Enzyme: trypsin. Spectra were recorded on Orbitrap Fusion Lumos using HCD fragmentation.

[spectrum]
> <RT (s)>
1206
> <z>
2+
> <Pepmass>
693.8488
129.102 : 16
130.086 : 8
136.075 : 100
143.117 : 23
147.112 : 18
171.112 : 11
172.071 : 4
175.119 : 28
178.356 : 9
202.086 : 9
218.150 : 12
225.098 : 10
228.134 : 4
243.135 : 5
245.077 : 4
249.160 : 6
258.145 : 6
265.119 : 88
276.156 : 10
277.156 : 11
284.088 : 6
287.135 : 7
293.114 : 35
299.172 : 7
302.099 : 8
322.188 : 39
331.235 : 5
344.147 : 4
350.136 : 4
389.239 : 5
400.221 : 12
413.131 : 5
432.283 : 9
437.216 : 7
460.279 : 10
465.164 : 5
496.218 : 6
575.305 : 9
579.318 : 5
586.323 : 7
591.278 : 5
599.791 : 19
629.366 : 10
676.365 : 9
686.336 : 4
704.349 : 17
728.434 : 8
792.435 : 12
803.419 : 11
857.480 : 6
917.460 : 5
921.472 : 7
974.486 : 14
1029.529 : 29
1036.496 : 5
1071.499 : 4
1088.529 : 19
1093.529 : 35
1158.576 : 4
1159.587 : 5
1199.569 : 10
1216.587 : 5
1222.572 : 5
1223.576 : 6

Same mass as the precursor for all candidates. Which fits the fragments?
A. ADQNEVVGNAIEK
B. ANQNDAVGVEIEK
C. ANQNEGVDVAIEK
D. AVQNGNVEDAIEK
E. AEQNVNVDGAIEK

D
b and y ions with a match: 4 for A, 3 for B, 4 for C, 13 for D and 4 for E.

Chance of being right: 99%
Matched peaks:
147.112  y1+
276.156  y2+
389.239  y3+
460.279  y4+
575.305  y5+
704.349  y6+
803.419  y7+
917.460  y8+
974.486  y9+
1088.529  y10+
1216.587  y11+
171.112  b2+
299.172  b3+
129.102  y1-H2O+
130.086  y1-NH3+
258.145  y2-H2O+
686.336  y6-H2O+
1071.499  y10-NH3+
1199.569  y11-NH3+
599.791  y11-H2O++
1093.529  b11-H2O+
1222.572  b12-H2O+
143.117  a2+
344.147  int VED
1223.576  b12-H2O+ M+1
Likely interfering peptide: YEGDEVNM(ox)TLAK (2+), giving y2+ 218.150, b2+ 293.114, y3+ 331.235, b3+ 350.136, y4+ 432.283, b4+ 465.164, y5+ 579.318, y7+ 792.435, y8+ 921.472, y9+ 1036.496